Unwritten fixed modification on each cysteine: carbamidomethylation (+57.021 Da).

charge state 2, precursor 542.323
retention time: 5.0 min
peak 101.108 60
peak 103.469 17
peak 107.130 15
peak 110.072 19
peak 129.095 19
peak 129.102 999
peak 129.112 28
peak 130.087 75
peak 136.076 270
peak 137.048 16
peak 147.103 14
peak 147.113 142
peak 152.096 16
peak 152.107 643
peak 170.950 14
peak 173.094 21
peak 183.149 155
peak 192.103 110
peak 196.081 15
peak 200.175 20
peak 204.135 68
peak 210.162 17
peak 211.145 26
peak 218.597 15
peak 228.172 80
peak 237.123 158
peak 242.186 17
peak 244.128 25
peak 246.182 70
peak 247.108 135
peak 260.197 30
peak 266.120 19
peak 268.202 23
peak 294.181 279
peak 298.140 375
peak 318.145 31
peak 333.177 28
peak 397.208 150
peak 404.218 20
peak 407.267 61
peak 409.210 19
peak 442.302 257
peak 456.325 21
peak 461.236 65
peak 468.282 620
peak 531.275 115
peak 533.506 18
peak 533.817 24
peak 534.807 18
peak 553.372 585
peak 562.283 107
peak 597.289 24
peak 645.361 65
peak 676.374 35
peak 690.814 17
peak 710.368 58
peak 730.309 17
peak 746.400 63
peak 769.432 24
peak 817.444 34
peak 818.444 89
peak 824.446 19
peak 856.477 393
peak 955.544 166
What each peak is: 101.11 = a1; 129.10 = y1-18; 130.09 = y1-17; 147.11 = y1; 200.18 = a2; 210.16 = b2-18; 211.15 = b2-17; 228.17 = b2; 242.19 = y2-18; 260.20 = y2; 404.22 = b7-17^2; 407.27 = int(PK(cr)L); 409.21 = int(DPK(cr)); 456.33 = y3; 531.28 = b5; 533.82 = p-17^2; 553.37 = y4; 769.43 = y6; 824.45 = b7; 856.48 = y7; 955.54 = y8
Candidate sequences:
- KVSTDPK(cr)LK (confidence 0.99)
Modifications: crotonylation on K7 | Formula: C49H86N12O15 | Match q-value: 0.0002 | Organism: Escherichia coli | Stretches of unproven order: T4-D5
Likely co-fragmented peptide: YTAAITGAEGK, charge 2, m/z 541.28; its peaks: 204.14 = y2; 333.18 = y3; 461.24 = y5; 562.28 = y6; 746.40 = y8; 817.44 = y9

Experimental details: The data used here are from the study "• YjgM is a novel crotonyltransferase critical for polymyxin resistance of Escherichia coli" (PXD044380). The sample is from Escherichia coli. The proteins had been digested by trypsin. Instrument: Q Exactive, HCD.